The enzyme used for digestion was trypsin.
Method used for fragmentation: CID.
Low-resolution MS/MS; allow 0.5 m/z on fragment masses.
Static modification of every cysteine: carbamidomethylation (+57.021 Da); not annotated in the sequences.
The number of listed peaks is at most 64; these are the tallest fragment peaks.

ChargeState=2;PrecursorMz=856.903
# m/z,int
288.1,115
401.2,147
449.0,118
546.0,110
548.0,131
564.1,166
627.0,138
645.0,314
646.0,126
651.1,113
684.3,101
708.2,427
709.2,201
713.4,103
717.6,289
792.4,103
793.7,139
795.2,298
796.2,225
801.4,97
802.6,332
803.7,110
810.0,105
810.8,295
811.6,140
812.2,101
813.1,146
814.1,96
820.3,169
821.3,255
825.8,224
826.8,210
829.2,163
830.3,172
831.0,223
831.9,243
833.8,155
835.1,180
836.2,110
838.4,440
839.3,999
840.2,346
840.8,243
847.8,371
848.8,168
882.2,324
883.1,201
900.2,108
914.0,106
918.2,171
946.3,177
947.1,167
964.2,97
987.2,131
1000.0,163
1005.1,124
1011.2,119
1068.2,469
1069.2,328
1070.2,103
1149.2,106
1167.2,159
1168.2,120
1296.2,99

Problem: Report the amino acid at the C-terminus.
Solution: R, that is, arginine.

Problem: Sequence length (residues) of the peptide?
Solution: Peptide length = 16 residues.

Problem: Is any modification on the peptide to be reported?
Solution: None to report.

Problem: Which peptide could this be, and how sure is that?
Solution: DATEEVGESSGSYIIR, very strong, 99%

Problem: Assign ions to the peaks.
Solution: y2 288.1; y3 401.2; b5 546.0; y4 564.1; b6-H2O 627.0; b6 645.0; b6 13C 646.0; y5 651.1; y6 708.2; y6 13C 709.2; y13(2+) 713.4; y7 795.2; b8-H2O 813.1; b8-H2O 13C 814.1; b8 831.0; p-H2O(2+) 847.8; y8 882.2; y8 13C 883.1; b9-H2O 900.2; b9 918.2; b10-H2O 987.2; b10 1005.1; y9 1011.2; y10 1068.2; y10 13C 1069.2; b12 1149.2; y11 1167.2; y11 13C 1168.2; y12 1296.2